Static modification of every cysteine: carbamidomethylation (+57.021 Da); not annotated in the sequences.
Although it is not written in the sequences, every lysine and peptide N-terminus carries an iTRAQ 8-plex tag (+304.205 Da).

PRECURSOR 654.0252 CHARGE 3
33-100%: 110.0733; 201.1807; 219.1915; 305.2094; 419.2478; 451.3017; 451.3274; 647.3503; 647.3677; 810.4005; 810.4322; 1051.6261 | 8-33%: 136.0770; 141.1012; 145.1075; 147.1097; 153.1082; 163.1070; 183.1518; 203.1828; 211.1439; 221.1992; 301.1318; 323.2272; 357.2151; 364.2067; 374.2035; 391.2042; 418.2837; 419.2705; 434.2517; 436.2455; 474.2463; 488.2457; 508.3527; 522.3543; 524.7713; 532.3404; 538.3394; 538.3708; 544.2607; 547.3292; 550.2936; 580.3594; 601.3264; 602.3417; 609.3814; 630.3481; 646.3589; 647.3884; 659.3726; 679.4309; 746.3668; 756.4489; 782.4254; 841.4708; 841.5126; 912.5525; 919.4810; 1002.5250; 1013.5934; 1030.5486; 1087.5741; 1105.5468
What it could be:
1. NIDYHTGVFASK | 99%
Elemental formula: C75[13C]14H138N22[15N]2O25
Error: -7.0 ppm
Share of listed intensity explained: 31%
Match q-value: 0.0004
Protein match: dihydrolipoyl dehydrogenase (Ahy_B01g055548, A0A445AWI7)
Position in protein: 352-363
Taxon: Arachis hypogaea
Matched peaks: 110.07 = immonium H, 136.08 = immonium Y, 419.25 = b1+, 474.25 = b5++, 524.77 = b6++, 532.34 = b2+, 609.38 = y3+, 630.35 = b3-NH3+, 647.37 = b3+, 746.37 = b11-H2O++, 756.45 = y4+, 810.43 = b4+, 912.55 = y6+, 1013.59 = y7+, 1105.55 = b7+

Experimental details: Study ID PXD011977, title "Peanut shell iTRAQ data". Sample from Arachis hypogaea. Recorded for this sample: run type: fraction series; material: shell; extract: high-pH reversed-phase peptide fraction; itraq channels: mixed treatment conditions. For digestion, trypsin was used. Acquisition instrument: TripleTOF 5600.